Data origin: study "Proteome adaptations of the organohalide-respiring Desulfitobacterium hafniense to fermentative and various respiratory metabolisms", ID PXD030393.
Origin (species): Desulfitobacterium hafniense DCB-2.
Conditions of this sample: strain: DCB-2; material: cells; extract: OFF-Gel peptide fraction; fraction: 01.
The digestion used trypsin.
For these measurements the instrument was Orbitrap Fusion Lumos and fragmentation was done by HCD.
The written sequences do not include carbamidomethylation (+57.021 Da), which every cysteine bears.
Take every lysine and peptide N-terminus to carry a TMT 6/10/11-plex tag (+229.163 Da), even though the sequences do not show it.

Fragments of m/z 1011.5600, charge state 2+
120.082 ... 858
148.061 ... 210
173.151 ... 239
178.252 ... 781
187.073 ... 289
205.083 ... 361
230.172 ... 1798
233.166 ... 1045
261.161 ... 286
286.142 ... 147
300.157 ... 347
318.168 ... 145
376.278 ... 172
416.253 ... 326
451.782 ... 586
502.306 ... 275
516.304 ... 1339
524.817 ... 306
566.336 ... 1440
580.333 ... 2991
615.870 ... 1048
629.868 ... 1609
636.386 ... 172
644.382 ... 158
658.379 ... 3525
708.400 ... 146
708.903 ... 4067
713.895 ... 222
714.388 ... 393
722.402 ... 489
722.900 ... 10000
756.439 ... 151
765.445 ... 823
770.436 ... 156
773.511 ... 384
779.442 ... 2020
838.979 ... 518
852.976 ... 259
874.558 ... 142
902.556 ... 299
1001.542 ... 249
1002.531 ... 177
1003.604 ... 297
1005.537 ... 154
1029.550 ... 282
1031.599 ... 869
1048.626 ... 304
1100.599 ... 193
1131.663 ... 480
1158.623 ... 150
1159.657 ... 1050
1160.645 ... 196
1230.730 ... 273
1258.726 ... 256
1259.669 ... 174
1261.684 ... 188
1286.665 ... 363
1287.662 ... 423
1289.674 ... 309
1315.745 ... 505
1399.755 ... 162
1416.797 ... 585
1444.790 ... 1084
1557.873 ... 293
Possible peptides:
#1 WKEEQVGELFIGE 0.99
Elemental formula: C88[13C]8H146N18[15N]2O27; Explained intensity: 62%; Backbone bonds with an ion: 12 of 12; Protein: Fumarylacetoacetate (FAA) hydrolase (Dhaf_1979, B8FRA4); Organism: Desulfitobacterium hafniense; Observed mass: 2021.105 Da
Explained peaks: 722.900 b8^2, 658.379 b7^2, 779.442 b9^2, 230.172 whole tag, 629.868 b6^2, 1444.790 b8, 1159.657 b5, 233.166 internal LF-CO, 1031.599 b4, 120.082 imm. F, 1416.797 a8, 1315.745 b7, 1131.663 a5, 714.388 b8-NH3^2, 773.511 b2, 205.083 y2, 300.157 y3-H2O, 416.253 b1, 902.556 b3, 1003.604 a4, 1557.873 b9, 187.073 y2-H2O, 261.161 internal LF, 1230.730 a6, 852.976 b10^2, 1258.726 b6, 713.895 b8-H2O^2, 148.061 y1, 770.436 b9-H2O^2, 286.142 internal VGE, 318.168 y3, 874.558 a3